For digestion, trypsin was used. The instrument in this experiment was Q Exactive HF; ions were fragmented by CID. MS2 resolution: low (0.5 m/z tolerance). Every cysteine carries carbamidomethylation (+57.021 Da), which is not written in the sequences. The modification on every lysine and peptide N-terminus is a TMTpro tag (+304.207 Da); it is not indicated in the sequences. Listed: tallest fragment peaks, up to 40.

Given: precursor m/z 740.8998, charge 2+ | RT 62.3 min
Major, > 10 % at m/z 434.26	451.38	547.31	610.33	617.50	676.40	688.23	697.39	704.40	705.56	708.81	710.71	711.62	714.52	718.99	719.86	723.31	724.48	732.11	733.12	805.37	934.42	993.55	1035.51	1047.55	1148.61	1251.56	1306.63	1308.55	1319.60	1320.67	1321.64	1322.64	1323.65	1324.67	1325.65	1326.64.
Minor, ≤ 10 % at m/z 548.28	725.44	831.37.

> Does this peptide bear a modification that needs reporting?
No reportable modification.

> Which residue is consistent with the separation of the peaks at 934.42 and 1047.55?
The peaks are 113.13 apart, matching leucine or isoleucine (L/I) with residue mass 113.08.

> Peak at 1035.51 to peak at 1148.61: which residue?
The step is 113.10; leucine or isoleucine (L/I) has residue mass 113.08 and matches it.

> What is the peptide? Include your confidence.
ELETSGGGISAR, probability 99%

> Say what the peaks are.
b(1) 434.26
b(2) 547.31
y(7) 617.50
b(3) 676.40
y(8) 704.40
precursor-18^2 732.11
y(9) 805.37
y(10) 934.42
b(8) 1035.51
y(11) 1047.55
b(9) 1148.61
b(11) 1306.63

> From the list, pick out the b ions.
b1, b2, b3, b8, b9 and b11.

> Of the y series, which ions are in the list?
y7, y8, y9, y10 and y11.

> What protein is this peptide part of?
Zinc finger and BTB domain-containing protein 9 (ZBTB9, Q96C00), residues 140 to 151.

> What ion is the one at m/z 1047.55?
At m/z 1047.55: y(11), corresponding to the last 11 residues (LETSGGGISAR), charge 1+.